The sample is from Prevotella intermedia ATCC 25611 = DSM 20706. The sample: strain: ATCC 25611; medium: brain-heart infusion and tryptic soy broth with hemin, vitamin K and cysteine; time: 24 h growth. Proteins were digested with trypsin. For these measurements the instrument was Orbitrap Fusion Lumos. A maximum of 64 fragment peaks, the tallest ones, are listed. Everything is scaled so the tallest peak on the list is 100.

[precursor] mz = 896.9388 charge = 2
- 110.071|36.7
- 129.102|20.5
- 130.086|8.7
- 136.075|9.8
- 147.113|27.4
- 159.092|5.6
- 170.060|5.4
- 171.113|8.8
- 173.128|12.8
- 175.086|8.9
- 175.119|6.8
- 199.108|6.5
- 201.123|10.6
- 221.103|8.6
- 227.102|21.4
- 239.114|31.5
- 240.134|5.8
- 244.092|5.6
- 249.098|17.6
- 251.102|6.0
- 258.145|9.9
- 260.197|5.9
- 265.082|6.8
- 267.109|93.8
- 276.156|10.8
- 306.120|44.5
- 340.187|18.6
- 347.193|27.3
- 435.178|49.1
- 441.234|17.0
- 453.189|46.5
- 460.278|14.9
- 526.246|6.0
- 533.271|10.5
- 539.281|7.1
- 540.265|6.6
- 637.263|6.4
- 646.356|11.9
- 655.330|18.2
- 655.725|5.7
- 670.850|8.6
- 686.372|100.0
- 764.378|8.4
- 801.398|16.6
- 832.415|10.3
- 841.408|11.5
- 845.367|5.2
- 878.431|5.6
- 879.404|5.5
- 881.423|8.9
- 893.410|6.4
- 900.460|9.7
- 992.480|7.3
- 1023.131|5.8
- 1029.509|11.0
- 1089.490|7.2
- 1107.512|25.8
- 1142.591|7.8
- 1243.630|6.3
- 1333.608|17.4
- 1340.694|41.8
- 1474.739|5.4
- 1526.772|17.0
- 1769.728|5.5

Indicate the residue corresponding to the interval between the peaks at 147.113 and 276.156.
The difference is 129.043, which corresponds to glutamate (E), residue mass 129.043.

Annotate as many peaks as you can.
m/z 110.071: immonium H
m/z 129.102: y1-H2O
m/z 130.086: y1-NH3
m/z 147.113: y1
m/z 159.092: immonium W
m/z 171.113: PT-CO internal
m/z 199.108: PT internal
m/z 227.102: PE internal
m/z 239.114: a2
m/z 249.098: b2-H2O
m/z 258.145: y2-H2O
m/z 267.109: b2
m/z 276.156: y2
m/z 340.187: PEI internal
m/z 347.193: y3
m/z 435.178: b3-H2O
m/z 441.234: PTIE internal
m/z 453.189: b3
m/z 460.278: y4
m/z 540.265: PEIAE internal
m/z 655.330: PTIEVD internal
m/z 670.850: y12²⁺
m/z 686.372: y6
m/z 764.378: b6
m/z 801.398: y7
m/z 893.410: b7
m/z 900.460: y8
m/z 992.480: b8
m/z 1029.509: y9
m/z 1089.490: b9-H2O
m/z 1107.512: b9
m/z 1142.591: y10
m/z 1243.630: y11
m/z 1333.608: b11
m/z 1340.694: y12
m/z 1526.772: y13

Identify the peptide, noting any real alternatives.
HEWPTIEVDPEIAEK
Conf.: confident, 99%
Could also be: -